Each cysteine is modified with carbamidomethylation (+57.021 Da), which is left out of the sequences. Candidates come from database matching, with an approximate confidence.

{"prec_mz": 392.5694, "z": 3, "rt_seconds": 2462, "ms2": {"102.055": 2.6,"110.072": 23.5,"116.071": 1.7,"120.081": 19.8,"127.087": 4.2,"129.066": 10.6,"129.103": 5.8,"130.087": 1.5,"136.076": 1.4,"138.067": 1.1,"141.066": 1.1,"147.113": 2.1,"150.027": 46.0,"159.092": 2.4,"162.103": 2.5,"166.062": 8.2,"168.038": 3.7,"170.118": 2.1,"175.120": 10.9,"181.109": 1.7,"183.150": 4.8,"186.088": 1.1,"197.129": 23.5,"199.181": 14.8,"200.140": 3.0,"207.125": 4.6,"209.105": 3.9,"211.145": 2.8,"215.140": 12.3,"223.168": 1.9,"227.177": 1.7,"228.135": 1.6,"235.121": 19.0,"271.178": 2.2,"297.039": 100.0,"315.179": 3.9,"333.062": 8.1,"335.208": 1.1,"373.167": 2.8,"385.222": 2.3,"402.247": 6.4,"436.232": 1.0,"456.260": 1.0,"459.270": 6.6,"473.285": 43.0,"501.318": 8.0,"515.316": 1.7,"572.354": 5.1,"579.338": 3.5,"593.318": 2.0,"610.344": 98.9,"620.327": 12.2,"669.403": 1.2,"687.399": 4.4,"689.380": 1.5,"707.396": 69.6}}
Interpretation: EIIIPHANLR (prob. 99%)
PTMs: none
Chemical formula: C53H90N16O14
Calculated mass: 1174.6822 Da
Mass error: +3.5 ppm
Explained intensity: 53%
Backbone bonds with an ion: 5 of 9
Stretches of unproven order: E1-I4, N8-L9
Identified fragments:
102.055  a1
110.072  imm(H)
175.120  y1
181.109  int HA-CO
183.150  int IP-CO
186.088  int AN
199.181  int II-CO
200.140  int NL-CO
207.125  int PH-CO
209.105  int HA
211.145  int IP
215.140  a2
227.177  int II
228.135  int NL
235.121  int PH
271.178  y2-NH3
385.222  y3-NH3
402.247  y3
436.232  int HANL
456.260  y4-NH3
473.285  y4
515.316  y9-NH3^2+
593.318  y5-NH3
610.344  y5
707.396  y6

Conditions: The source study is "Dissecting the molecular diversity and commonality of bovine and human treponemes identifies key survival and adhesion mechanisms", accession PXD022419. The sample: material: cell pellet. The proteins had been digested by trypsin. The mass spectrometer was Q Exactive.